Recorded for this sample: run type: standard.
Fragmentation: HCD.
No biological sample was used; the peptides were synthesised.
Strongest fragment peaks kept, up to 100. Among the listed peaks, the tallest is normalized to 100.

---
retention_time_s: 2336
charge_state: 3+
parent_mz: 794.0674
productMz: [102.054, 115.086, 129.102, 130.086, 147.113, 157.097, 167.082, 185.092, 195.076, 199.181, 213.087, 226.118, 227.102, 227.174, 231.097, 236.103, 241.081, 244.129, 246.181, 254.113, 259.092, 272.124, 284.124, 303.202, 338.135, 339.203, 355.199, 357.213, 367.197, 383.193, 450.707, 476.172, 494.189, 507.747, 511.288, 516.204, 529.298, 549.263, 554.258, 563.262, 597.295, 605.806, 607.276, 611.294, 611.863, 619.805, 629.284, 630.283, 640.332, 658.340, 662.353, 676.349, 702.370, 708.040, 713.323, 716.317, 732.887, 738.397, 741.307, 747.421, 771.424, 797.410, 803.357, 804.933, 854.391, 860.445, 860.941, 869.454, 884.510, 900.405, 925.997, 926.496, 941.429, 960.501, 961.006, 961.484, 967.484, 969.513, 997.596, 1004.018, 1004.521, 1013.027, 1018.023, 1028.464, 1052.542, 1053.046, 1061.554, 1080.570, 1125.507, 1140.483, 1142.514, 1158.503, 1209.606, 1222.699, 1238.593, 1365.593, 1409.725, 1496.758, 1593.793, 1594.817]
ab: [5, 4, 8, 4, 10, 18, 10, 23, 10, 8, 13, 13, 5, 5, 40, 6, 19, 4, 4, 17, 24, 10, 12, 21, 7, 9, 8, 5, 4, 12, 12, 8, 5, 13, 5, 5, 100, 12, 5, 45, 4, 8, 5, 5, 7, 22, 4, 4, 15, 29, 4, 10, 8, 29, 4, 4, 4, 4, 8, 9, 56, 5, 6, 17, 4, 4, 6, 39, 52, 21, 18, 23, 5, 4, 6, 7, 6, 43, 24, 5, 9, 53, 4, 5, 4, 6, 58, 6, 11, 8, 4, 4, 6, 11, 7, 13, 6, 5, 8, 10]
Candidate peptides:
1. EEPSSIEDRDPQILLEPEGVK, 99%
Monoisotopic mass: 2379.1805 Da; Mass error: -0.1 ppm; Share of listed intensity explained: 72%; Stretches of unproven order: R9-D10, P11-Q12, P17-E18
Labelled peaks: {"y5": 529.298, "y19²⁺": 1061.554, "y7": 771.424, "y18²⁺": 1013.027, "y8": 884.510, "y17²⁺": 969.513, "a2": 231.097, "y15²⁺": 869.454, "y6": 658.340, "y19³⁺": 708.040, "y9": 997.596, "b2": 259.092, "y16²⁺ M+1": 926.496, "int PS": 185.092, "y3": 303.202, "b2-H2O": 241.081, "y16²⁺": 925.997, "int GV": 157.097, "int PSS-H2O": 254.113, "y14²⁺": 804.933, "y6-H2O": 640.332, "b12-H2O": 1365.593, "int PQ": 226.118, "int DP": 213.087, "int PEGV": 383.193, "int PEG": 284.124, "y11": 1222.699, "y1": 147.113, "int PSS": 272.124, "int PS-H2O": 167.082, "y18-NH3²⁺": 1004.521, "y13²⁺": 747.421, "int PQI": 339.203, "b10-H2O": 1140.483, "y1-H2O": 129.102, "int IL-CO": 199.181, "b3-H2O": 338.135, "y19-NH3²⁺": 1053.046, "y17-NH3²⁺": 961.006, "y15-NH3²⁺": 860.941, "a1": 102.054, "y5-H2O": 511.288, "y18-H2O²⁺": 1004.018, "int EP": 227.102, "int IL": 227.174, "int EDRD": 516.204, "y15-H2O²⁺": 860.445, "y1-NH3": 130.086, "y17-H2O²⁺": 960.501, "y2": 246.181, "y19-H2O²⁺": 1052.542}